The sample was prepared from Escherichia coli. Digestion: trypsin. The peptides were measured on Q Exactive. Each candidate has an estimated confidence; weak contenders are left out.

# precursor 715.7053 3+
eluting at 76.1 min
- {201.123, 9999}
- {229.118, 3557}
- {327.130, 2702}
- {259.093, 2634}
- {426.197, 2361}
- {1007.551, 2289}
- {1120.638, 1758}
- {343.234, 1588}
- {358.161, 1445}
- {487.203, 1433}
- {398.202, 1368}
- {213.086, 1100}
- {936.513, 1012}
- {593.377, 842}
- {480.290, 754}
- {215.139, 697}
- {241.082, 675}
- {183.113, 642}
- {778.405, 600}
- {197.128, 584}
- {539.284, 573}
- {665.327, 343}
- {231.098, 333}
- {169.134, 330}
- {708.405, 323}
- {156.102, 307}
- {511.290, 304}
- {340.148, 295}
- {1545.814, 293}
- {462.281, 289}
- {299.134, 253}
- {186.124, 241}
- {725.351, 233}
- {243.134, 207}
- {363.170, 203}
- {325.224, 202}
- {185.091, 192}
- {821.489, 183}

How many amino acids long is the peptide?
Length: 19 residues.

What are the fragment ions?
343.234 y3 +PVK
480.290 y4 +H
593.377 y5 +I
708.405 y6 +D
821.489 y7 +L
936.513 y8 +D
1007.551 y9 +A
1120.638 y10 +I
1545.814 y14
229.118 b2 +DL
358.161 b3 +E
487.203 b4 +E
325.224 y3-H2O
462.281 y4-H2O
340.148 b3-H2O
201.123 a2
169.134 internal PV-CO
185.091 internal PD-CO
197.128 internal PV
213.086 internal PD
215.139 internal LE-CO
231.098 internal EE-CO
241.082 internal EE-H2O
243.134 internal LE
259.093 internal EE
327.130 internal PDN
426.197 internal PDNV
539.284 internal PDNVI

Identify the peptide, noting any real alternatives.
DLEEIPDNVIADLDIHPVK (confident, 99%)

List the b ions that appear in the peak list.
b2, b3 and b4.

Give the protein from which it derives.
Lon protease (lon, P0A9M0), residues 743 to 761.

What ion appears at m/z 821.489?
m/z 821.489 = y7; the last 7 residues (LDIHPVK), charge 1+.